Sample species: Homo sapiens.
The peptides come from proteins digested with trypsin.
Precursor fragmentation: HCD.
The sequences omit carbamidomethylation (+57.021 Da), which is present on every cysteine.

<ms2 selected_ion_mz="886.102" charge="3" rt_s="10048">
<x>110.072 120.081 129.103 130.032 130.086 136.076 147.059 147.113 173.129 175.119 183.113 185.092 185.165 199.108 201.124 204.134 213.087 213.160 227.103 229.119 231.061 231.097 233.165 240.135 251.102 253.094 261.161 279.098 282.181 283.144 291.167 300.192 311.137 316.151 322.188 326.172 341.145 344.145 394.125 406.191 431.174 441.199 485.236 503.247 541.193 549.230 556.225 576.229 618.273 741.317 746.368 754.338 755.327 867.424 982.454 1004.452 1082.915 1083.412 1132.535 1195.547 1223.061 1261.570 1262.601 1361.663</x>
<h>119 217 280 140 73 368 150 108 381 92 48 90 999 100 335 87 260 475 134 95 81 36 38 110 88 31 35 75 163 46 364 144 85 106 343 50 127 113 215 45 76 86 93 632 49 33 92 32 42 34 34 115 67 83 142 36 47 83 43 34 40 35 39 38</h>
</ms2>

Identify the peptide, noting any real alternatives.
VLSLDDYFITEVEKEEKDPDSGK
Assignment confidence: very high, 99%

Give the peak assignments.
120.08 (imm(F)) | 129.10 (y1-H2O) | 130.09 (y1-NH3) | 136.08 (imm(Y)) | 147.11 (y1) | 173.13 (int. LS-CO) | 183.11 (int. LS-H2O) | 185.09 (int. DP-CO) | 185.17 (a2) | 201.12 (int. LS) | 204.13 (y2) | 213.09 (int. DP) | 213.16 (b2) | 229.12 (int. LD) | 231.06 (int. DD) | 231.10 (int. TE) | 233.17 (int. FI-CO) | 251.10 (int. DY-CO) | 261.16 (int. FI) | 279.10 (int. DY) | 282.18 (b3-H2O) | 283.14 (int. YF-CO) | 291.17 (y3) | 300.19 (b3) | 311.14 (int. YF) | 316.15 (int. SLD) | 344.15 (int. LDD) | 394.13 (int. DDY) | 406.19 (y4) | 431.17 (int. SLDD) | 485.24 (y5-H2O) | 503.25 (y5) | 541.19 (int. DDYF) | 618.27 (y6) | 746.37 (y7) | 1004.45 (y9)

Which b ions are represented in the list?
b2 and b3.

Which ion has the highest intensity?
m/z: 185.165 | Ion: a2 | Description: the first 2 residues (VL), charge 1+, minus CO

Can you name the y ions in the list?
y1, y2, y3, y4, y5, y6, y7 and y9.